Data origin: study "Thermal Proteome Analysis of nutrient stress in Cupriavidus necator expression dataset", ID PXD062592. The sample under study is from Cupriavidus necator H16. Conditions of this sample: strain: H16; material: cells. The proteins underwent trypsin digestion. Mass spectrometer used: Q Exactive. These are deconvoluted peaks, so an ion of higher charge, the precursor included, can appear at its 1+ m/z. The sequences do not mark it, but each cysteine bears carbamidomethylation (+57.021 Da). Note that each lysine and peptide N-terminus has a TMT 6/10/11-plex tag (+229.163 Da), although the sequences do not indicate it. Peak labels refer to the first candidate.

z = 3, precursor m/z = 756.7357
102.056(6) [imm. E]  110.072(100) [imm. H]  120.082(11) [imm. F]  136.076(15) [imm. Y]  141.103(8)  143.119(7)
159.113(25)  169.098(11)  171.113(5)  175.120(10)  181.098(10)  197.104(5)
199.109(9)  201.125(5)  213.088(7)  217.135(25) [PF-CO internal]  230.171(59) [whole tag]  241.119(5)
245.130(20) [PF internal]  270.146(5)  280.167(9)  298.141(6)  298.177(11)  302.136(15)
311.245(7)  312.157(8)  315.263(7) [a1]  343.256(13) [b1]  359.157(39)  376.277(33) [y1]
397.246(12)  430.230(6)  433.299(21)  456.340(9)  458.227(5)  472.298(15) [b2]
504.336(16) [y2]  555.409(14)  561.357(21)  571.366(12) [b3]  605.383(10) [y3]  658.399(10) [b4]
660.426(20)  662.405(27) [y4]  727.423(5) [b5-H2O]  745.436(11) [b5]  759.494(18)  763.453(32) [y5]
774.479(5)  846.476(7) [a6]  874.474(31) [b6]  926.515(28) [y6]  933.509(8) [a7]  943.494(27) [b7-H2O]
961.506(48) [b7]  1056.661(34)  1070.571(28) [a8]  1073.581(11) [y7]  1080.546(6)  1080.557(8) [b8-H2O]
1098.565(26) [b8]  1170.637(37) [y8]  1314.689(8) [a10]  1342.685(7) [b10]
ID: IEVSSESHPFYTGTQK
Est. probability: 99%
Also possible: none
Mods: only the fixed ones
Calculated mass: 2267.1840 Da
Cleavages seen: 15 of 15
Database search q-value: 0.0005
Source protein: Large ribosomal subunit protein bL31B (rpmE2, Q0K929)
Residues whose order the peaks leave open: none